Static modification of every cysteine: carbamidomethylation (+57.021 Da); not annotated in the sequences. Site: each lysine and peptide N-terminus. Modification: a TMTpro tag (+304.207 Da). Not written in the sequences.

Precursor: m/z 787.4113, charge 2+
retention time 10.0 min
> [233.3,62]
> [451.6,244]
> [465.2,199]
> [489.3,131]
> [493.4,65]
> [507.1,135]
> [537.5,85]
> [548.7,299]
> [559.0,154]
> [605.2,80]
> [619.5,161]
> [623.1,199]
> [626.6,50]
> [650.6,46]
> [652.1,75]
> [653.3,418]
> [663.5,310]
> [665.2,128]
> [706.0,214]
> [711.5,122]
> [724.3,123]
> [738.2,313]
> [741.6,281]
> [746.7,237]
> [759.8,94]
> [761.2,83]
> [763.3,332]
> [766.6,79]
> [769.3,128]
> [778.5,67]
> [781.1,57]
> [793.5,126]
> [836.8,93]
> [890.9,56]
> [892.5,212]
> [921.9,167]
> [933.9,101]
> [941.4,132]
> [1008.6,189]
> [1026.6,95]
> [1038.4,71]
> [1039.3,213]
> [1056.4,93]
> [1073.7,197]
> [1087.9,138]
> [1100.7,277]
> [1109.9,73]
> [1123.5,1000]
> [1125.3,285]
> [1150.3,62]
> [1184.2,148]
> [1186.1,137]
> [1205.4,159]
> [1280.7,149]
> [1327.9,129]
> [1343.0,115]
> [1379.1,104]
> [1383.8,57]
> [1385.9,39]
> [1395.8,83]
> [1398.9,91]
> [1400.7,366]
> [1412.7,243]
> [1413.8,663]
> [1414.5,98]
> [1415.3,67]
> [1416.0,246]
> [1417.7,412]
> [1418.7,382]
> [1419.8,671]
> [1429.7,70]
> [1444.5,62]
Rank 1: CAEQGASDK (99%)
Monoisotopic mass: 1572.8063 Da; Precursor error: +1.1 ppm; Cleavages seen: 8 of 8; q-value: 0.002; Protein: Elongation factor-like GTPase 1 (Efl1, Q8C0D5); Location: 902-910; Taxon: Mus musculus; Observed mass: 1572.808 Da
Peak assignments: b1 465.2, y3 653.3, b3 665.2, y4 724.3, p-H2O++ 778.5, b4 793.5, y6-NH3 892.5, b7 1008.6, y7 1038.4, b8 1123.5

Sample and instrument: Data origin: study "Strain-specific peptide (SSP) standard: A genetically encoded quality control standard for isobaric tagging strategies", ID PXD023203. The biological material was derived from Mus musculus. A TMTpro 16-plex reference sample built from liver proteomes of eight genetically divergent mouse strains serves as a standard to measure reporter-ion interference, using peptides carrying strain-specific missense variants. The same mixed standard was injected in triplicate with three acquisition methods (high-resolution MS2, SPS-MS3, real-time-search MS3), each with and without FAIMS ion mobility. Recorded for this sample: material: liver; mixed channels: liver from 8 mouse strains (129S1/SvImJ, A/J, C57BL/6J, CAST/EiJ, NOD/ShiLtJ, NZO/HlLtJ, PWK/PhJ, WSB/EiJ). The peptides result from digestion with trypsin. The measurements used Orbitrap Eclipse as the mass spectrometer and CID for fragmentation. Expect fragment mass errors of up to 0.5 m/z.